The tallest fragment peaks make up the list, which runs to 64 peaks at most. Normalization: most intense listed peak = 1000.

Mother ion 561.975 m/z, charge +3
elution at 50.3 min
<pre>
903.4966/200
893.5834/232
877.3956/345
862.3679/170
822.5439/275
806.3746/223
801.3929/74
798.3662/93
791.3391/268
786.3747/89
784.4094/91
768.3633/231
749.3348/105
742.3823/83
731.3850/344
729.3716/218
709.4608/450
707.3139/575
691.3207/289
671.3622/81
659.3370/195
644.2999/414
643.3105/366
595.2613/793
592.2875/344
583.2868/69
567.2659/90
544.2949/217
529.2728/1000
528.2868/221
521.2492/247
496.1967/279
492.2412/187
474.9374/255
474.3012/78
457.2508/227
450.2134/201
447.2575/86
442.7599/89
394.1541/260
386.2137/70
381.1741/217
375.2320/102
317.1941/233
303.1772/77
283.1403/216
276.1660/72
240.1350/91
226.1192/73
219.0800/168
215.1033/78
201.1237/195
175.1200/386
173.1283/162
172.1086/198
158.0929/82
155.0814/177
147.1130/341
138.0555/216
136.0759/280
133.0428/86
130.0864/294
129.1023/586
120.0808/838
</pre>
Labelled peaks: 175.1200 [y1 +R] | 317.1941 [y3 +AA] | 529.2728 [y5 +PD] | 644.2999 [y6 +D] | 791.3391 [y7 +M[+15.9949]] | 862.3679 [y8 +A] | 709.4608 [b7] | 822.5439 [b8 +L] | 893.5834 [b9 +A] | 158.0929 [y1-17]
Suggested sequence: KPLIGTVLAM[+15.9949]DPDAAR
How sure: probable, 90%
Lower-ranked matches: none
Chemical formula: C73H126N20O23S
Calculated monoisotopic mass: 1682.9025 Da
Matched intensity: 23%
Backbone bonds with an ion: 7 of 15
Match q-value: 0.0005
Protein match: Cadherin-5 (CDH5, P33151)
Protein's organism: Homo sapiens
Measured neutral mass: 1682.903 Da
Order not shown by the fragments: K1-V7, P12-D13
Probably mixed in: DWHGVPGQVDAAM[+15.9949]AGR, charge 3, m/z 561.59; its peaks: 303.1772 [y3] | 450.2134 [y4] | 496.1967 [b4] | 521.2492 [y5] | 592.2875 [y6] | 595.2613 [b5] | 707.3139 [y7] | 749.3348 [b7] | 877.3956 [b8]

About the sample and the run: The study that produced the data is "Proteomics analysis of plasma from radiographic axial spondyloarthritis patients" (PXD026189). Sample organism: Homo sapiens. Recorded for this sample: material: depleted plasma; treatment: adalimumab; clinical group: axial spondyloarthritis, non-responder. Cleaved with trypsin. The peptides were measured on Q Exactive HF.